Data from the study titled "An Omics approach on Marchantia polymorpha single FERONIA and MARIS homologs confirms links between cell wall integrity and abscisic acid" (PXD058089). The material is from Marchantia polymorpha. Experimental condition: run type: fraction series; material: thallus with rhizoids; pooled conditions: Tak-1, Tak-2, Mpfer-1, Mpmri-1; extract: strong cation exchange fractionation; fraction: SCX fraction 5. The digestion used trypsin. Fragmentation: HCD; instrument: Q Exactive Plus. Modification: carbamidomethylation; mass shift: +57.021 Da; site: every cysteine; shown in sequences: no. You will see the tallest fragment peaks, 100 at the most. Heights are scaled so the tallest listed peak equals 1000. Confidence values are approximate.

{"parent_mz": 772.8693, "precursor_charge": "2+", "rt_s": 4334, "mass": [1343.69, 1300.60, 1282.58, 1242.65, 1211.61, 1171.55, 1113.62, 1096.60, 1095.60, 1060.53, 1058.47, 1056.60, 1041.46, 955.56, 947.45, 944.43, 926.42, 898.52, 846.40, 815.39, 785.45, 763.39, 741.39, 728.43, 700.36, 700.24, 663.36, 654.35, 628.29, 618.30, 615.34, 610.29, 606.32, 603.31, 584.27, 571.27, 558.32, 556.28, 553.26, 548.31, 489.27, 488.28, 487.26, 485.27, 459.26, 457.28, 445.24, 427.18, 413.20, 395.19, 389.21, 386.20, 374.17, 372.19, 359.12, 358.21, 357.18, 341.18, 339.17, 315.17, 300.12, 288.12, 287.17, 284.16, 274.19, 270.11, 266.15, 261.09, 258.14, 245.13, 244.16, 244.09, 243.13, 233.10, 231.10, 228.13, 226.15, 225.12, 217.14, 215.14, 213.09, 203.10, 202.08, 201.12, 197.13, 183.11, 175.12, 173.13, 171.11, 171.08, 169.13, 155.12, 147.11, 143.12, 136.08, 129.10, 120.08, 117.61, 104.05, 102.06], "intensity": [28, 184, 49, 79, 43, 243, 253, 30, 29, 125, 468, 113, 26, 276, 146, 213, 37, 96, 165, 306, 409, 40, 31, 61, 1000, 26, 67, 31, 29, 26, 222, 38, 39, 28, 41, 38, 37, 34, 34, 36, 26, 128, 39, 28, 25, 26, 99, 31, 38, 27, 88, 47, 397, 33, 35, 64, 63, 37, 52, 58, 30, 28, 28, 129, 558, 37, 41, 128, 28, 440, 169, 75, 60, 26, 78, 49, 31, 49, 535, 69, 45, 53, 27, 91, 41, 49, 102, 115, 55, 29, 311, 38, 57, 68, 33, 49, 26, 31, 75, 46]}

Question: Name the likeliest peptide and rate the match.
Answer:
* LMELNEDPDVDVR: confident

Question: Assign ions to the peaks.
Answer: 700.36 y6+, 274.19 y2+, 217.14 a2+, 1058.47 y9+, 245.13 b2+, 374.17 b3+, 815.39 y7+, 1171.55 y10+, 944.43 y8+, 1300.60 y11+, 261.09 internal ME, 488.28 y4+, 175.12 y1+, 389.21 y3+, 244.09 internal NE, 104.05 imm(M), 215.14 internal EL-CO, 357.18 internal ELN, 243.13 internal EL, 339.17 internal ELN-H2O, 225.12 internal EL-H2O, 228.13 internal LN, 1282.58 y11-H2O+, 102.06 imm(E), 213.09 internal DP, 584.27 b5-NH3+, 487.26 b4+, 926.42 y8-H2O+, 359.12 internal NED, 372.19 y3-NH3+, 427.18 internal DPDV, 603.31 y5+, 233.10 internal ME-CO, 459.26 a4+

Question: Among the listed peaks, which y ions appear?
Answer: y1, y2, y3, y4, y5, y6, y7, y8, y9, y10 and y11.

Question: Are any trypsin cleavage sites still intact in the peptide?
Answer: Zero.